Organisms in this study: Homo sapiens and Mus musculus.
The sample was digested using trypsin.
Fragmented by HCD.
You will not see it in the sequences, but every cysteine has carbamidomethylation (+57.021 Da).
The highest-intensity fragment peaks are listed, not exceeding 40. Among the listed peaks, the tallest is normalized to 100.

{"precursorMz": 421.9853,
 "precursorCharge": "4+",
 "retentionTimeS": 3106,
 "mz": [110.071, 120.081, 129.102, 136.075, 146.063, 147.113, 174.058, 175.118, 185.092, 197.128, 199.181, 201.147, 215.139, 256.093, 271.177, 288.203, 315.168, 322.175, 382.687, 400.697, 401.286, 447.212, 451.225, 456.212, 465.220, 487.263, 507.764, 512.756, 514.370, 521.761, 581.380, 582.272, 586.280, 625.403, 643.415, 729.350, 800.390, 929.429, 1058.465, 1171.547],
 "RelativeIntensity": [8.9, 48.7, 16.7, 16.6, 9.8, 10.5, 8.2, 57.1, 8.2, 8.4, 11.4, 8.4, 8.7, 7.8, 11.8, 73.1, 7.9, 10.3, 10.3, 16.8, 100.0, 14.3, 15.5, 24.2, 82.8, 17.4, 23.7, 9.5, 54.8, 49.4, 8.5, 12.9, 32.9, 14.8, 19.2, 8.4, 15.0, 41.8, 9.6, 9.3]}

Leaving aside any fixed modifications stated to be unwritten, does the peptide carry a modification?
None.

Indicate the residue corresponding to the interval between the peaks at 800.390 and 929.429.
Subtraction gives 129.039, which matches the residue mass of glutamate (E) (129.043).

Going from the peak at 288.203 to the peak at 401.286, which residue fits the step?
Gap 113.083: leucine or isoleucine (L/I), residue mass 113.084.

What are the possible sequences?
1. SKRDPSEEIEILLR	99%

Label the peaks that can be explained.
401.286 (y3), 465.220 (b8 2+), 288.203 (y2), 175.118 (y1), 514.370 (y4), 521.761 (b9 2+), 929.429 (b8), 586.280 (b10 2+), 456.212 (b8-H2O 2+), 643.415 (y5), 487.263 (b4), 400.697 (b7 2+), 800.390 (b7), 625.403 (y5-H2O), 271.177 (y2-NH3), 512.756 (b9-H2O 2+), 1171.547 (b10), 201.147 (y3 2+), 185.092 (internal PS)

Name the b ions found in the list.
b4, b7, b8, b9 and b10.

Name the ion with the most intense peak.
The m/z 401.286 peak is y3, meaning the last 3 residues (LLR), charge 1+.

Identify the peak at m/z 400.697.
It is b7 2+ at m/z 400.697: the first 7 residues (SKRDPSE), charge 2+.

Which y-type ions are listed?
y1, y2, y3, y4 and y5.